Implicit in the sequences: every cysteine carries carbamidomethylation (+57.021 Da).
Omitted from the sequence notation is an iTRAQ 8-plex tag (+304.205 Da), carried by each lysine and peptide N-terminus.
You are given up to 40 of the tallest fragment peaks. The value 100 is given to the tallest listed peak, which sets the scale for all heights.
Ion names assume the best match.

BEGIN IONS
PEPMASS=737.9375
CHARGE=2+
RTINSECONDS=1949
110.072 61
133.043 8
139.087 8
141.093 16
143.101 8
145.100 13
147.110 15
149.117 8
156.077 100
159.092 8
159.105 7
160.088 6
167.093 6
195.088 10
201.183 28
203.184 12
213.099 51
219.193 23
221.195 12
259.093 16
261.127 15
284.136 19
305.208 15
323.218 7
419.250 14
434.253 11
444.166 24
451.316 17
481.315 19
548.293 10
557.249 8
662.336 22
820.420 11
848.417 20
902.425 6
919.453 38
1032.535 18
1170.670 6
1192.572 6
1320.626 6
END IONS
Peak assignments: 434.253 (b1) | 451.316 (y1)
Leading candidate: ETAFTAVK
Estimated probability: 90%
Modifications: only the fixed ones; Elemental formula: C53[13C]14H111N15[15N]2O19; Precursor error: -3.3 ppm; Backbone bonds with an ion: 2 of 7; Source protein: Dystonin (C7M84_001424, A0A423TTR8); Neutral mass: 1473.860 Da; Residues the ladder does not order: T2-V7

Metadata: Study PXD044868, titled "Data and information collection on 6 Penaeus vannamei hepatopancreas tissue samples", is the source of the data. The sample was taken from Penaeus vannamei. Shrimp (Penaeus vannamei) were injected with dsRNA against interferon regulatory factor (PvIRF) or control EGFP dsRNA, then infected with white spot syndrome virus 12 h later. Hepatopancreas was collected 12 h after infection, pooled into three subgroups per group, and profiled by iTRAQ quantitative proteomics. Conditions of this sample: material: hepatopancreas; treatment: white spot syndrome virus infection; time: 12 h post infection. Protease used: trypsin. Tandem mass spectra were obtained on Q Exactive HF.